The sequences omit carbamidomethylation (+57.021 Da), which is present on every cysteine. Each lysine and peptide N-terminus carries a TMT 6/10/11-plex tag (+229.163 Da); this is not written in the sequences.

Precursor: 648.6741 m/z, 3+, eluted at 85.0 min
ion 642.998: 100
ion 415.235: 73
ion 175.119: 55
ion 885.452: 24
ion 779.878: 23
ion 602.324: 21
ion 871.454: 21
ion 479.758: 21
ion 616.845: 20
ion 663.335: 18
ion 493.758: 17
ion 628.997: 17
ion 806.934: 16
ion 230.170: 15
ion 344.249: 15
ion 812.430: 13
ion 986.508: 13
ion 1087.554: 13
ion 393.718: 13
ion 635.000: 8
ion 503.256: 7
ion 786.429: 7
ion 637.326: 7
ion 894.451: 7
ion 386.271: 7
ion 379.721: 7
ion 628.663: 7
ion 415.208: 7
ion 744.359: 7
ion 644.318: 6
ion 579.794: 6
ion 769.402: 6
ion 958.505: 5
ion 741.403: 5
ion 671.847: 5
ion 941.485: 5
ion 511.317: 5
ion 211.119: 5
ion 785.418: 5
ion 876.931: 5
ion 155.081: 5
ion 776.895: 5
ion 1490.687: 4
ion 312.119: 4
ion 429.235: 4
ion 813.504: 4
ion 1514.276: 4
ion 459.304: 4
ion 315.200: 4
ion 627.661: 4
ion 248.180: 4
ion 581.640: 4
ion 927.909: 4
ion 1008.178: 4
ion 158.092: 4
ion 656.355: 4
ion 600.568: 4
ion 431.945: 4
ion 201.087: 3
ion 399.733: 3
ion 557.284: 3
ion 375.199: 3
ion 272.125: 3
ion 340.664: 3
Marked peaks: y1 = 175.12, y3 = 375.20, y4 = 503.26, y5 = 602.32, y6++ = 379.72, y7++ = 415.24, y8 = 958.51, y8++ = 479.76, y9 = 1087.55, y10++ = 579.79, y11++ = 644.32, y13++ = 744.36, y14++ = 779.88, b1 = 386.27, b5 = 786.43, b5++ = 393.72, b6++ = 429.24, b7 = 986.51, b7++ = 493.76, b10++ = 671.85, b12++ = 785.42, b14++ = 885.45, y1-NH3 = 158.09, y6-NH3 = 741.40, y7-NH3 = 812.43, y8-NH3 = 941.49, b3-NH3 = 511.32, b5-NH3 = 769.40, b10-NH3++ = 663.34, b12-NH3++ = 776.90, b14-NH3++ = 876.93, precursor-NH3+++ = 643.00, int AE = 201.09, int AAE = 272.13, cleaved tag = 230.17
Candidates, best first:
* RAAEEAEEARVQAER (99%)
Formula: C76[13C]4H135N26[15N]O29; Error: -1.0 ppm; Backbone bonds with an ion: 12 of 14; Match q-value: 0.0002; From protein: Plectin (PLEC, Q15149); Location: 2225-2239; Neutral mass: 1943.000 Da; Residues whose order the peaks leave open: A3-E4, A13-E14

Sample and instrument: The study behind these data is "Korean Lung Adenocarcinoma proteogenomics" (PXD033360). The sample under study is from Homo sapiens. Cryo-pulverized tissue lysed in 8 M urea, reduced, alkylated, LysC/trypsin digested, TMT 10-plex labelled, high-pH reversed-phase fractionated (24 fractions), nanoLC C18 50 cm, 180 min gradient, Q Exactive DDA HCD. Experimental condition: material: lung tissue; clinical group: never-smoker lung adenocarcinoma without EGFR or ALK alteration; extract: tryptic peptides, high-pH reversed-phase fraction, global proteome; fraction: 21. The peptides result from digestion with trypsin. How were the spectra acquired? On Q Exactive, using HCD.